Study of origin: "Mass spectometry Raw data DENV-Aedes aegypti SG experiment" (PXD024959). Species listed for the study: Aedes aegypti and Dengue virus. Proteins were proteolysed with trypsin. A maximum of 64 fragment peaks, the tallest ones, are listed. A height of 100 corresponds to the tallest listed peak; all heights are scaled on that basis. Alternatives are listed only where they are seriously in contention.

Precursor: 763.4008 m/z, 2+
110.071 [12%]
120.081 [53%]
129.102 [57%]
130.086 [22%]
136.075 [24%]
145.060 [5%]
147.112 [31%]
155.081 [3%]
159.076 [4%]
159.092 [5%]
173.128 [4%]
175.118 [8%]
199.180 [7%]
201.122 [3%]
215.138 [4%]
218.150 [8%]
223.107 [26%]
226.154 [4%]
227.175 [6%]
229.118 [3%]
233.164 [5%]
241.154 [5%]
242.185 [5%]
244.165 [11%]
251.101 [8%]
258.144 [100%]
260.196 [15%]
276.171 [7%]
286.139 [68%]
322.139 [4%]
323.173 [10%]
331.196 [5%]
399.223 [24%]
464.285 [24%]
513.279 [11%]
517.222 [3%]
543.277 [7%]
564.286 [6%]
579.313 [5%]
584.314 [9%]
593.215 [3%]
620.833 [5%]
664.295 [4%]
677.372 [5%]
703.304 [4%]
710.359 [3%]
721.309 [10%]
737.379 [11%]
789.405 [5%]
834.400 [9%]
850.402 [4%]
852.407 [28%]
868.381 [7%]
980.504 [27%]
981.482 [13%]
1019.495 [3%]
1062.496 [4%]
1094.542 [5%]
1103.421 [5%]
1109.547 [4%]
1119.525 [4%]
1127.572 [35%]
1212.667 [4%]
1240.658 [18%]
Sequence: (cam)-DLLFKDSADGFLK
Posterior probability: 65%
Runners-up: D(cam)LLFKDSADGFLK (prob. 20%)
The site of the modification is ambiguous.
From protein: Serotransferrin (TF, Q29443)
Location: 315-327
Species: Bos taurus
Neutral mass: 1524.787 Da
Marked peaks (first sequence):
120.081,F immonium
129.102,y1-18
130.086,y1-17
145.060,a1
147.112,y1
159.076,int. SA
199.180,int. LL-28
227.175,int. LL
242.185,y2-18
258.144,a2
260.196,y2
276.171,int. FK
286.139,b2
399.223,b3
464.285,y4
564.286,y10^2
579.313,y5
620.833,y11^2
677.372,y12^2
737.379,y7
789.405,b6
834.400,y8-18
852.407,y8
980.504,y9
1062.496,b9
1109.547,y10-18
1119.525,b10
1127.572,y10
1240.658,y11